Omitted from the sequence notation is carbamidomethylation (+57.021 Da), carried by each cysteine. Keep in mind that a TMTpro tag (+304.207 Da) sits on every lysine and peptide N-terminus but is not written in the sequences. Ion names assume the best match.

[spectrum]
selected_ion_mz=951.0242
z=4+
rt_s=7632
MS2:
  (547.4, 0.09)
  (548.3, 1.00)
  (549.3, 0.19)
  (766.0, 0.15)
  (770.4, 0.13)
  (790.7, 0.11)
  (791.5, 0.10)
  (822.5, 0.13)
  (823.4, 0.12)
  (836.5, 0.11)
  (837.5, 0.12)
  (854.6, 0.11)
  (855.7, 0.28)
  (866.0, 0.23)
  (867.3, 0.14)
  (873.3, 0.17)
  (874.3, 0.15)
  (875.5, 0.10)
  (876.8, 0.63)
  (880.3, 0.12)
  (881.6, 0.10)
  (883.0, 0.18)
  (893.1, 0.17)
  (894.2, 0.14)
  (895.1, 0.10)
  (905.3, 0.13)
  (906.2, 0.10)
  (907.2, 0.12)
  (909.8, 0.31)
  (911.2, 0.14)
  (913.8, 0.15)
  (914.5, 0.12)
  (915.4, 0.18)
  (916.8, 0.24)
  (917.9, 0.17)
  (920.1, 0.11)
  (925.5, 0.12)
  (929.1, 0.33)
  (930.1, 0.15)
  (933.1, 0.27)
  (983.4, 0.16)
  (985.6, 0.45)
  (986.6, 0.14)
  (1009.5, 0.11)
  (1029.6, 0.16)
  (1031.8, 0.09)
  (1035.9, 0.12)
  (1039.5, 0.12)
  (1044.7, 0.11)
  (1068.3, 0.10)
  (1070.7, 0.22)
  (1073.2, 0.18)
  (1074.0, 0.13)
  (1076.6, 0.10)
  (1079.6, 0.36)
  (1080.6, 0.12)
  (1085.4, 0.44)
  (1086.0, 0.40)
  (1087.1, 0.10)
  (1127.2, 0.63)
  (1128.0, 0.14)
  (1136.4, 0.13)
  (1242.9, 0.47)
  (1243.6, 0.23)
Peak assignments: 548.3: y2, 873.3: y14++, 916.8: y15++, 547.4: b2, 929.1: b13++, 985.6: b14++, 1079.6: b16++, 1136.4: b17++, 1242.9: b19++, 1127.2: b17-H2O++, 549.3: y2 iso1
Putative peptide: LEGLTDEFEELEFLSTINVGLTSIANLPK
Certainty: high
Lower-ranked matches: none found
PTMs: only the fixed ones; Elemental formula: C160[13C]14H280N34[15N]4O55; Monoisotopic mass: 3800.0632 Da; Mass error: +1.2 ppm; Share of listed intensity explained: 32%; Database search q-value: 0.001; Protein's organism: Homo sapiens

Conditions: The material is from Homo sapiens. Sample conditions: material: retina (macular punch inferior to fovea); mixed in multiplex: post-mortem interval 12 h and 18 h, 7 donors; fraction: high pH fraction 34% acetonitrile. Peptides were produced with trypsin as the protease. Instrument = Orbitrap Eclipse; fragmentation = CID. Low-resolution MS/MS; allow 0.5 m/z on fragment masses.